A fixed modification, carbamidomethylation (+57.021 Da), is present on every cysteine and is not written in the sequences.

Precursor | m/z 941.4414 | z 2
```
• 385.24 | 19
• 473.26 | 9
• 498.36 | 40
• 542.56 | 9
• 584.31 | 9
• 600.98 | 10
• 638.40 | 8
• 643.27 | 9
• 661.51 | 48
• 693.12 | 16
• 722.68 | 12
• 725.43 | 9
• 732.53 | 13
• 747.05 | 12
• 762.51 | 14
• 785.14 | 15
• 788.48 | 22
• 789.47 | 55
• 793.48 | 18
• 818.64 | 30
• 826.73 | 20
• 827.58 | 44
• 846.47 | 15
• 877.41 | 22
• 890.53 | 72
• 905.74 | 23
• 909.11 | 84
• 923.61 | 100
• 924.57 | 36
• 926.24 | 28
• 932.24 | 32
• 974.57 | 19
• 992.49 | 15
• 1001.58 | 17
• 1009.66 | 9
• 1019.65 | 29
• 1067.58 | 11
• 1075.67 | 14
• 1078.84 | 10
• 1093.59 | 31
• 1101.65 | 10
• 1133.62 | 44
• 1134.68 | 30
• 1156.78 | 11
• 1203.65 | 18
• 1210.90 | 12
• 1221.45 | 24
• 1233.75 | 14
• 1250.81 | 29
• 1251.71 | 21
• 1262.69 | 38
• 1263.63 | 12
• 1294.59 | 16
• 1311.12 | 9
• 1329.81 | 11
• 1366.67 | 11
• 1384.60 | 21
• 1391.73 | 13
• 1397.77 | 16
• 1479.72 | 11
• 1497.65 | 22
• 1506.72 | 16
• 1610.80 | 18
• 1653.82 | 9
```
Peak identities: 385.24 is y3; 498.36 is y4; 661.51 is y5; 732.53 is y6; 789.47 is y7; 890.53 is y8; 1019.65 is y9; 1133.62 is y10; 1262.69 is y11; 1391.73 is y12; 1506.72 is y13; 1653.82 is y14; 827.58 is y14^2+; 992.49 is b8; 1093.59 is b9; 1221.45 is b11; 1384.60 is b12; 1497.65 is b13; 1610.80 is b14; 1001.58 is y9-18; 473.26 is b4-18; 846.47 is b7-17; 1366.67 is b12-18; 1479.72 is b13-18; 932.24 is p-18^2+; 1134.68 is y10 M+1; 1263.63 is y11 M+1
Candidates, best first: {"VEFDEENETGAYILSR[Label:13C(6)15N(4)]": "99%"}
Mass error: +0.8 ppm; Backbone bonds with an ion: 13 of 15; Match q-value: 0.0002; From protein: Small ribosomal subunit protein bS1 (rpsA, Q99U14); Position in protein: 74-89; Measured neutral mass: 1880.868 Da

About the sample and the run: Taxon: Staphylococcus aureus subsp. aureus str. Newman. Experimental condition: strain: Newman; material: cells; medium: chemically defined medium without methionine; treatment: methionine addition after methionine deprivation; dose: 10 mM methionine. The digesting enzyme was trypsin. Fragment masses are of low resolution, good to about 0.5 m/z.